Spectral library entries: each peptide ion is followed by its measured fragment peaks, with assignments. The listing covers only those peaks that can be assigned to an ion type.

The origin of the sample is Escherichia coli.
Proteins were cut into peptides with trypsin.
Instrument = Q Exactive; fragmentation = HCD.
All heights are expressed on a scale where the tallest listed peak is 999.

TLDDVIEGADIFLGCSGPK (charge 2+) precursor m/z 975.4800
147.113 394 y1
187.144 999 a2
197.128 323 b2-H2O
215.139 759 b2
244.092 299 int GAD
244.165 294 y2
312.154 299 b3-H2O
330.129 279 int DDV
330.166 244 b3
344.146 360 int LDD
388.218 324 y4
427.184 229 b4-H2O
445.194 726 b4
491.228 226 y5
516.262 288 a5
526.250 285 b5-H2O
544.264 272 b5
548.248 533 y6
661.331 403 y7
808.400 443 y8
1036.514 257 y10
1164.570 702 y12
1293.621 670 y13
1406.694 486 y14
Match confidence: 0.99